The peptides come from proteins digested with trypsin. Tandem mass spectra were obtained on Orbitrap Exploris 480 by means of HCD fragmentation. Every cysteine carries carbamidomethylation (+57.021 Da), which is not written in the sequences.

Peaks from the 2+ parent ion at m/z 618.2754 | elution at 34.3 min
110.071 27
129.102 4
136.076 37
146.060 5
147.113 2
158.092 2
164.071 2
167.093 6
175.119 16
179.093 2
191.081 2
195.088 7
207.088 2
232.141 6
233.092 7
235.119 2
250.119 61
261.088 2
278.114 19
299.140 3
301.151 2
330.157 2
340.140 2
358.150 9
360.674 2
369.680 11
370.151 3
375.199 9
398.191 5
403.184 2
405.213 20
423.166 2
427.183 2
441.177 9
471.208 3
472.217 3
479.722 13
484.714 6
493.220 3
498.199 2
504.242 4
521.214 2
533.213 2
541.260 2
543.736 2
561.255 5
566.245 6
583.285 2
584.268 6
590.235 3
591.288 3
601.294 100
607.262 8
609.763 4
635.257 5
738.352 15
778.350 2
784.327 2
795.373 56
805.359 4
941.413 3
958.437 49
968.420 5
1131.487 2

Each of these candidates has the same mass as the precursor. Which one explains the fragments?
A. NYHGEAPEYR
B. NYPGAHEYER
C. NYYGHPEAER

C

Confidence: 99%
Annotation: {"y1 +R": 175.119, "y3 +AE": 375.199, "y4 +E": 504.242, "y5 +P": 601.294, "y5++": 301.151, "y6 +H": 738.352, "y6++": 369.680, "y7 +G": 795.373, "y7++": 398.191, "y8 +Y": 958.437, "y8++": 479.722, "y9++ +Y": 561.255, "b2 +NY": 278.114, "b3 +Y": 441.177, "b4 +G": 498.199, "b5 +H": 635.257, "y1-NH3": 158.092, "y5-H2O": 583.285, "y5-NH3": 584.268, "y6-H2O++": 360.674, "y7-NH3": 778.350, "y8-NH3": 941.413, "y8-NH3++": 471.208, "b2-NH3": 261.088, "b3-H2O": 423.166, "a2": 250.119, "a5": 607.262, "prec-NH3++": 609.763, "int(GH-CO)": 167.093, "int(GH)": 195.088, "int(HP)": 235.119, "int(YGH)": 358.150, "int(PEAE)": 427.183, "int(YYGH)": 521.214, "H immonium": 110.071, "Y immonium": 136.076}